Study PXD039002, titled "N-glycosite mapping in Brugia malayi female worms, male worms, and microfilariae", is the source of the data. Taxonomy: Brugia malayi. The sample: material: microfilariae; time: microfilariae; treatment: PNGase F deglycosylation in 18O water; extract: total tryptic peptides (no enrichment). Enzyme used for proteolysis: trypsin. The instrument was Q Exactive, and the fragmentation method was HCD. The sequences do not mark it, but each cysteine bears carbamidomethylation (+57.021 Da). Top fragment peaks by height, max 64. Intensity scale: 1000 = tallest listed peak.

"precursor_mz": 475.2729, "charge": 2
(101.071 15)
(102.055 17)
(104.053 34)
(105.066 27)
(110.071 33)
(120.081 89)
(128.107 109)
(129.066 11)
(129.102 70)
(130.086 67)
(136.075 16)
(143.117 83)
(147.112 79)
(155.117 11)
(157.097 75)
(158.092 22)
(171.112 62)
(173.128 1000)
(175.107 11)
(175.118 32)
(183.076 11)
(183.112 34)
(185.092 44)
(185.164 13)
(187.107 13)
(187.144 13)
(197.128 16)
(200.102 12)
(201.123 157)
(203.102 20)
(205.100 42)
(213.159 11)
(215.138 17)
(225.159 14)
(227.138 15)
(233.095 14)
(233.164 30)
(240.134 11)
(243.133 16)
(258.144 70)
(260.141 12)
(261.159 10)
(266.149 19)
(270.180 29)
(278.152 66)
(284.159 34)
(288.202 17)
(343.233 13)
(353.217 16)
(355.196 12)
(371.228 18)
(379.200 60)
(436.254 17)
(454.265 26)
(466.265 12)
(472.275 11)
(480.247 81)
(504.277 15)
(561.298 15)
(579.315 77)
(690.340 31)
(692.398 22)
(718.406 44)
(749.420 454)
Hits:
1) SIGLVTTMK: 0.99
Modified residues: none; Molecular formula: C41H76N10O13S; Monoisotopic mass: 948.5314 Da; Precursor error: -0.2 ppm; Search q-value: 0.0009; Observed mass: 948.531 Da; Residues whose order the peaks leave open: S1-I2
Fragment annotation:
(101.071 15) [unassigned]
(102.055 17) [unassigned]
(104.053 34) [immonium M]
(105.066 27) [unassigned]
(110.071 33) [unassigned]
(120.081 89) [unassigned]
(128.107 109) [unassigned]
(129.066 11) [unassigned]
(129.102 70) [y1-H2O]
(130.086 67) [y1-NH3]
(136.075 16) [unassigned]
(143.117 83) [internal IG-CO]
(147.112 79) [y1]
(155.117 11) [unassigned]
(157.097 75) [unassigned]
(158.092 22) [unassigned]
(171.112 62) [internal IG]
(173.128 1000) [a2]
(175.107 11) [internal TT-CO]
(175.118 32) [unassigned]
(183.076 11) [unassigned]
(183.112 34) [b2-H2O]
(185.092 44) [internal TT-H2O]
(185.164 13) [internal LV-CO]
(187.107 13) [unassigned]
(187.144 13) [unassigned]
(197.128 16) [unassigned]
(200.102 12) [unassigned]
(201.123 157) [b2]
(203.102 20) [internal TT]
(205.100 42) [internal TM-CO]
(213.159 11) [internal LV]
(215.138 17) [unassigned]
(225.159 14) [unassigned]
(227.138 15) [unassigned]
(233.095 14) [internal TM]
(233.164 30) [unassigned]
(240.134 11) [b3-H2O]
(243.133 16) [unassigned]
(258.144 70) [b3]
(260.141 12) [y2-H2O]
(261.159 10) [unassigned]
(266.149 19) [unassigned]
(270.180 29) [internal GLV]
(278.152 66) [y2]
(284.159 34) [unassigned]
(288.202 17) [unassigned]
(343.233 13) [a4]
(353.217 16) [b4-H2O]
(355.196 12) [unassigned]
(371.228 18) [b4]
(379.200 60) [y3]
(436.254 17) [unassigned]
(454.265 26) [unassigned]
(466.265 12) [p-H2O²⁺]
(472.275 11) [unassigned]
(480.247 81) [y4]
(504.277 15) [unassigned]
(561.298 15) [unassigned]
(579.315 77) [y5]
(690.340 31) [unassigned]
(692.398 22) [y6]
(718.406 44) [unassigned]
(749.420 454) [y7]